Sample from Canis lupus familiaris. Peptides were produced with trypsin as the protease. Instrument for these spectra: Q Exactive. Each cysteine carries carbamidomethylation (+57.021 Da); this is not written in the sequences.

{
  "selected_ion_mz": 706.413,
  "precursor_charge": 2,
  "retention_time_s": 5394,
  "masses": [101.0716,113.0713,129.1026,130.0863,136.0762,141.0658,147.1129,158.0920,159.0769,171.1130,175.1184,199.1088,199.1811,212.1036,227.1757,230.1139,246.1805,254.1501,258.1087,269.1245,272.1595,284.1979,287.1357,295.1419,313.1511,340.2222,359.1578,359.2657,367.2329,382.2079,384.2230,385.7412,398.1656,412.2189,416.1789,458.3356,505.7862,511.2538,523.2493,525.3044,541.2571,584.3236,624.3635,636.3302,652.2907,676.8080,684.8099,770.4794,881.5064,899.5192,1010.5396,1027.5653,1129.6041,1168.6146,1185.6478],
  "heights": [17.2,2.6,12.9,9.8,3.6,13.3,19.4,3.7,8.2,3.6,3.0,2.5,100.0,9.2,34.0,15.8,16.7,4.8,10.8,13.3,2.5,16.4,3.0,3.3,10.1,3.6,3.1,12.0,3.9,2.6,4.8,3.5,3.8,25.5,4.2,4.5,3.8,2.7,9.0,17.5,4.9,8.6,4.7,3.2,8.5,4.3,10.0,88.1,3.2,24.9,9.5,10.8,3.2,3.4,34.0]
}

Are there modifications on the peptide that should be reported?
No modification to report.

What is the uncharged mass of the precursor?
1410.811 Da, from (m/z − 1.00728) × 2.

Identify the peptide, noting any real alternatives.
ILGTQEPTNVIVK
Certainty: secure, 99%
Also possible: n/a

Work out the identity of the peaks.
147.1129 -> y(1), 246.1805 -> y(2), 359.2657 -> y(3), 458.3356 -> y(4), 770.4794 -> y(7), 385.7412 -> y(7)(2+), 899.5192 -> y(8), 1027.5653 -> y(9), 1185.6478 -> y(11), 227.1757 -> b(2), 284.1979 -> b(3), 129.1026 -> y(1)-H2O, 130.0863 -> y(1)-NH3, 881.5064 -> y(8)-H2O, 1010.5396 -> y(9)-NH3, 505.7862 -> y(9)-NH3(2+), 1168.6146 -> y(11)-NH3, 584.3236 -> y(11)-H2O(2+), 367.2329 -> b(4)-H2O, 199.1811 -> a(2), 141.0658 -> GT-H2O internal, 159.0769 -> GT internal, 171.1130 -> LG internal, 199.1088 -> PT internal, 212.1036 -> TQ-H2O internal, 230.1139 -> TQ internal, 254.1501 -> LGT-H2O internal, 258.1087 -> QE internal, 269.1245 -> GTQ-H2O internal, 272.1595 -> LGT internal, 287.1357 -> GTQ internal, 295.1419 -> PTN-H2O internal, 313.1511 -> PTN internal, 359.1578 -> TQE internal, 412.2189 -> PTNV internal, 416.1789 -> GTQE internal, 525.3044 -> PTNVI internal, 101.0716 -> imm. Q

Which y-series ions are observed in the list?
y1, y2, y3, y4, y7, y8, y9 and y11.

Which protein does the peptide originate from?
P-type domain-containing protein (A0A8C0QKH2), residues 878 to 890; number of other genes with the same peptide: 8.

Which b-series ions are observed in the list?
b2 and b3.

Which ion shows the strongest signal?
The peak at m/z 199.1811 comes from a(2), that is, the first 2 residues (IL), charge 1+, minus CO.